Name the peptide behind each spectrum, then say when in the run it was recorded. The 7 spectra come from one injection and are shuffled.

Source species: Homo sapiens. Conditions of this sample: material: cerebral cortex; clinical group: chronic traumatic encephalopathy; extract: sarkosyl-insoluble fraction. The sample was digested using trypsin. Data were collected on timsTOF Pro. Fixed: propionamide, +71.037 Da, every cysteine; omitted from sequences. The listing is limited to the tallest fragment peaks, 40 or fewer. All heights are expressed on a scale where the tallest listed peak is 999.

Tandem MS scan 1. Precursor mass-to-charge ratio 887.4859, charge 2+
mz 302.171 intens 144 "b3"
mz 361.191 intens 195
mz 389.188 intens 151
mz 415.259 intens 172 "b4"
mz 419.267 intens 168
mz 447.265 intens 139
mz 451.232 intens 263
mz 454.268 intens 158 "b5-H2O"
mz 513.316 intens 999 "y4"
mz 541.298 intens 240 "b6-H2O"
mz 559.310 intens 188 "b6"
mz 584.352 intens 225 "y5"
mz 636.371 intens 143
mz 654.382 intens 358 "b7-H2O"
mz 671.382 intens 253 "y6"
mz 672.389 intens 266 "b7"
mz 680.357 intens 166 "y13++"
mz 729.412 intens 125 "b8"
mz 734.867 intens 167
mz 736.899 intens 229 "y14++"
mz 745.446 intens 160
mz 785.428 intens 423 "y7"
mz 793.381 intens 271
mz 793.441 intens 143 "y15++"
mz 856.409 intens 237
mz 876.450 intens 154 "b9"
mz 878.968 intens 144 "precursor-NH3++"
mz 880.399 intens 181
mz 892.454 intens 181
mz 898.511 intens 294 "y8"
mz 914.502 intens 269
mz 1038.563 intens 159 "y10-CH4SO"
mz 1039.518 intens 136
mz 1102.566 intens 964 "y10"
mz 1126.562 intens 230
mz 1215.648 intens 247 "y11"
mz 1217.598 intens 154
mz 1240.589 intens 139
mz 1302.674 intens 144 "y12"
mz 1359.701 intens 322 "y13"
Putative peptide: TSLLGSIGM(ox)LNSAPQLR, 99%
Recorded at 77.8 min

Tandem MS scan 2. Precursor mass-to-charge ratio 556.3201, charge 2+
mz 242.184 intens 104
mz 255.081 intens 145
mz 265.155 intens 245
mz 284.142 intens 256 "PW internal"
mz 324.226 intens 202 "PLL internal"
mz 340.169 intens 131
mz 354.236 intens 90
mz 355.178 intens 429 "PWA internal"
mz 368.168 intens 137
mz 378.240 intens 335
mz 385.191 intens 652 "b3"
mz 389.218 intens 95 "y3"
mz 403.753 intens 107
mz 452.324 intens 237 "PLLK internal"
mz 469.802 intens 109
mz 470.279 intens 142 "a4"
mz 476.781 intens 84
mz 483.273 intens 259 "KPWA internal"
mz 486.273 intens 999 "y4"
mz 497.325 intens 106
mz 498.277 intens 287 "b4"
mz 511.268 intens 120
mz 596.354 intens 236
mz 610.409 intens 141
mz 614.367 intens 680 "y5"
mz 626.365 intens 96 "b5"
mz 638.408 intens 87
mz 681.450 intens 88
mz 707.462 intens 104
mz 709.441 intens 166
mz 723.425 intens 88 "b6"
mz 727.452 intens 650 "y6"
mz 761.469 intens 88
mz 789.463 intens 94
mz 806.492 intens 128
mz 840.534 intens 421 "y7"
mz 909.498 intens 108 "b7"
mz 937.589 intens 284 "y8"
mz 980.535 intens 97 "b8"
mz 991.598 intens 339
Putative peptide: CPLLKPWAL, 99%
Recorded at 74.3 min

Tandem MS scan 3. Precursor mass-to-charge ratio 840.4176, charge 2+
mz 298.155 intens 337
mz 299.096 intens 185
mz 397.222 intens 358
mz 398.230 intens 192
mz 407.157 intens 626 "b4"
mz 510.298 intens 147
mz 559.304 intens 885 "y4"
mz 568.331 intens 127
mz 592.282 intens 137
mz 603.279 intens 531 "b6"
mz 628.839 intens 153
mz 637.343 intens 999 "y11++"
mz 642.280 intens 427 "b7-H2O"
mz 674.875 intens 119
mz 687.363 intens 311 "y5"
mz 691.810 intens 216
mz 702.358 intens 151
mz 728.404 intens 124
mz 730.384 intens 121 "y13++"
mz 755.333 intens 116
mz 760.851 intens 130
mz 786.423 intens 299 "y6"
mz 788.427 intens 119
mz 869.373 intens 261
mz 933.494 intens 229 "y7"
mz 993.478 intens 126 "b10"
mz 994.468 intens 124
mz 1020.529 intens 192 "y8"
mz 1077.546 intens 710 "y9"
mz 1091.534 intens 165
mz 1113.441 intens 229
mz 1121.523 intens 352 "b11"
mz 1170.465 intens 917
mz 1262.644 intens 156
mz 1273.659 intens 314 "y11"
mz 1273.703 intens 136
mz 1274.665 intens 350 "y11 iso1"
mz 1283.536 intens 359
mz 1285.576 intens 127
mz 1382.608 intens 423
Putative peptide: YGGEPVGSFVQPCLR, 99%
Recorded at 61.2 min

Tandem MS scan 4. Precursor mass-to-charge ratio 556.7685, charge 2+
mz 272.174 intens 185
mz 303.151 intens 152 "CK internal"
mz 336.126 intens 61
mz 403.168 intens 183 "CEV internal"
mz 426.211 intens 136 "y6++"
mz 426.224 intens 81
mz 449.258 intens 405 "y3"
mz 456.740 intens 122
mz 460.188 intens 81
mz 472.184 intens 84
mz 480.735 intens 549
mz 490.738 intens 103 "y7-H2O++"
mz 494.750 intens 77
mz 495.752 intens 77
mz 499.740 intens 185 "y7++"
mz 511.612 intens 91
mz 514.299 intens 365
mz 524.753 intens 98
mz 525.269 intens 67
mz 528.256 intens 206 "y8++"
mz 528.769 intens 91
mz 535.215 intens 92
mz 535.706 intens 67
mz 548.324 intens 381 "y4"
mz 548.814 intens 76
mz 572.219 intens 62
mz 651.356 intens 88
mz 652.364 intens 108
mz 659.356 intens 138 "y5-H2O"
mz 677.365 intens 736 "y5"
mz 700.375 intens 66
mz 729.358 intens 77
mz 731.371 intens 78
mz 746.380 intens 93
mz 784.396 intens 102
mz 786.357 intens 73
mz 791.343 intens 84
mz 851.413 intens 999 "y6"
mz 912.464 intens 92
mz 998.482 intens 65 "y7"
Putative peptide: GGFCEVCKK, 99%
Recorded at 11.2 min

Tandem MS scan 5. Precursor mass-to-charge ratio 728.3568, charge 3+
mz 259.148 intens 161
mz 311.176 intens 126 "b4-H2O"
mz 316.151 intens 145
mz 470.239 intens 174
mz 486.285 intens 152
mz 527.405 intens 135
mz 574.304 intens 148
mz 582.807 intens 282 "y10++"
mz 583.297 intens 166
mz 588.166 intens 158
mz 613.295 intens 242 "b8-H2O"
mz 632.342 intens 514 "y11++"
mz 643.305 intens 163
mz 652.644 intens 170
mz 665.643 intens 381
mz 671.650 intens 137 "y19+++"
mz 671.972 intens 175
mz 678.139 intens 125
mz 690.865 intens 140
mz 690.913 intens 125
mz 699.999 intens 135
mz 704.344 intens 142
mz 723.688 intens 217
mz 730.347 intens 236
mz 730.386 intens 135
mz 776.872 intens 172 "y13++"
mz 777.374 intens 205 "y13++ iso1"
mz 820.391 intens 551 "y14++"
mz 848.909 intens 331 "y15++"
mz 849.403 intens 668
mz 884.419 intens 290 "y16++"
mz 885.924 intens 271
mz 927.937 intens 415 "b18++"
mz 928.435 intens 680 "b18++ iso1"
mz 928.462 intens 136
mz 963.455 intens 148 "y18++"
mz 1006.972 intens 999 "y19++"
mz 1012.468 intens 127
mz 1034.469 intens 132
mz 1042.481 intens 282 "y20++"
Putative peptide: VASASAGSCDVPSPFNHRPGR, 99%
Recorded at 35.1 min

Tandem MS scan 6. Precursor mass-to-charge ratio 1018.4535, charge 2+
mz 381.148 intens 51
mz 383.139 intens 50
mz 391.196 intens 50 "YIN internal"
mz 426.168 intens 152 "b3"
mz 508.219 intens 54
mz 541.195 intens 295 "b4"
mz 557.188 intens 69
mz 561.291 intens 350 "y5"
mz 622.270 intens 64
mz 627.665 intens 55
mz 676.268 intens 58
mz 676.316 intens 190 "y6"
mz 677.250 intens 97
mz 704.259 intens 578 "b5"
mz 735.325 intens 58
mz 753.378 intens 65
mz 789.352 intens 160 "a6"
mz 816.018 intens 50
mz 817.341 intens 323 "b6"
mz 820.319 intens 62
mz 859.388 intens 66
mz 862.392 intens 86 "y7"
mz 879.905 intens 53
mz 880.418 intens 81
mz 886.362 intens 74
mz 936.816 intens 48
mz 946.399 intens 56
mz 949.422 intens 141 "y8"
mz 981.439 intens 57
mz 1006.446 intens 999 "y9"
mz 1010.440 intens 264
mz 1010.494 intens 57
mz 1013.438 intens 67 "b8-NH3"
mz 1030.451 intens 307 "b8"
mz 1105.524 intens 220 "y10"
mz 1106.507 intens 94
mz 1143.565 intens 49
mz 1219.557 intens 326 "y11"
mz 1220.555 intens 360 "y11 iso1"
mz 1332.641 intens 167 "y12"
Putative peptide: DYFDYINVGSWDN(deam)GELK, 90%
Recorded at 93.4 min

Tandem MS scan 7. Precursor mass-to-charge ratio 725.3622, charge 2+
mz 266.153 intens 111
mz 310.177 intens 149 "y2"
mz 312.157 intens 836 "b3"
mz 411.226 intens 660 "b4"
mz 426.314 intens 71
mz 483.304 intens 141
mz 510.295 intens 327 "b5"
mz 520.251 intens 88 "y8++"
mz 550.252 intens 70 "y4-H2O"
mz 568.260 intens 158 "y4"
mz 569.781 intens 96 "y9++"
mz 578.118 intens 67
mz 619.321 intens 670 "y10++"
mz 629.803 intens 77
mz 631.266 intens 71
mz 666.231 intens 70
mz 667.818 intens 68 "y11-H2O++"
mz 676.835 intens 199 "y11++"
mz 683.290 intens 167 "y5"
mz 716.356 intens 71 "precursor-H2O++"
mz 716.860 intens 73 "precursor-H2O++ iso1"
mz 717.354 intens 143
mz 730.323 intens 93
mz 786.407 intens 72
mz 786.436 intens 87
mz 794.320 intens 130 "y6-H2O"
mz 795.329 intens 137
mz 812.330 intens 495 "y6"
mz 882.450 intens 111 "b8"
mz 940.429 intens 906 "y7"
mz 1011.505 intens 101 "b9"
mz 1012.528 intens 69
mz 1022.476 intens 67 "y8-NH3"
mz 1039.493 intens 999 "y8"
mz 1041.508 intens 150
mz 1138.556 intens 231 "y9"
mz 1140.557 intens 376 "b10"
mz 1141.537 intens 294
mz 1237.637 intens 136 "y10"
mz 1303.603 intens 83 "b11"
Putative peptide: PDVVVKEDEEYK, 99%
Recorded at 30.3 min